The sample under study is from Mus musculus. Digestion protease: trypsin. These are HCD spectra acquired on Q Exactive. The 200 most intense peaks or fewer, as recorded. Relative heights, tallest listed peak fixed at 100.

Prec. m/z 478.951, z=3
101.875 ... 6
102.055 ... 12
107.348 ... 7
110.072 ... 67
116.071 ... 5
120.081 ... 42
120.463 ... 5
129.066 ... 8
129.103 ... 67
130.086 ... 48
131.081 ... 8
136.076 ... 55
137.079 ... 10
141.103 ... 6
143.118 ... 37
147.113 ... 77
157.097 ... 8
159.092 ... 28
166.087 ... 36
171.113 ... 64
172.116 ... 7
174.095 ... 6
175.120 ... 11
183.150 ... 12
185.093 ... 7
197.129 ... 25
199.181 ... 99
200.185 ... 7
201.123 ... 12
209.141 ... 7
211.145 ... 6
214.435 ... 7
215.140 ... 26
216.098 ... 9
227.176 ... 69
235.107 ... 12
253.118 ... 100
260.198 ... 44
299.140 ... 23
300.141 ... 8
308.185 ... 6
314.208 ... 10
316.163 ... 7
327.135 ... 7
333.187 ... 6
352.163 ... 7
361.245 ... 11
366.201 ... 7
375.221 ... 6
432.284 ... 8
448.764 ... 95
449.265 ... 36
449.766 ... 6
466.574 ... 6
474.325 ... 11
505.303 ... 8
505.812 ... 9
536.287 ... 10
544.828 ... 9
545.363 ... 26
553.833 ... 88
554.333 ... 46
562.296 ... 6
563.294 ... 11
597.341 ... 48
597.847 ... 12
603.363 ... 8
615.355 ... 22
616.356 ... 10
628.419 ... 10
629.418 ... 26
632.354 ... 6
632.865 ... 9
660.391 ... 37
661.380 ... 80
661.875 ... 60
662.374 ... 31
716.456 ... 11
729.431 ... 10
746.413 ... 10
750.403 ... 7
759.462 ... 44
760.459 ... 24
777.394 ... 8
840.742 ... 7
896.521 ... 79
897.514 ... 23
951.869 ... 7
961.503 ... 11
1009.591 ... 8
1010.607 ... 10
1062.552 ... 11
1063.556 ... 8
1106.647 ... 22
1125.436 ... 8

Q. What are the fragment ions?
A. 147.113 = y1 +K, 260.198 = y2 +L, 361.245 = y3 +T, 432.284 = y4 +A, 545.363 = y5 +L, 660.391 = y6 +D, 759.462 = y7 +V, 896.521 = y8 +H, 448.764 = y8^2, 1009.591 = y9 +L, 505.303 = y9^2, 1106.647 = y10 +P, 553.833 = y10^2, 597.341 = y11^2 +S, 632.865 = y12^2 +A, 661.380 = y13^2 +G, 171.113 = b2 +LG, 129.103 = y1-18, 130.086 = y1-17, 544.828 = y10-18^2, 143.118 = a2, 129.066 = int(GA), 157.097 = int(SP-28), 183.150 = int(PL-28), 185.093 = int(SP), 197.129 = int(TL-18), 211.145 = int(PL), 215.140 = int(TL), 216.098 = int(GAS), 352.163 = int(HVD), 562.296 = int(PLHVD), 110.072 = immonium H, 172.116 = b2+i, 449.265 = y8^2+i, 449.766 = y8^2+2i, 554.333 = y10^2+i, 597.847 = y11^2+i, 661.875 = y13^2+i, 662.374 = y13^2+2i, 760.459 = y7+i

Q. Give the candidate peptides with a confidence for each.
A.
#1 LGASPLHVDLATLK, high, 99%

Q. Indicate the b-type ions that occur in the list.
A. b2.

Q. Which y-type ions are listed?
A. y1, y2, y3, y4, y5, y6, y7, y8, y9, y10, y11, y12 and y13.

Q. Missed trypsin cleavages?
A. The peptide contains none.

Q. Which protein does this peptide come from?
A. V-type proton ATPase subunit S1 (Atp6ap1, Q9R1Q9), residues 146 to 159.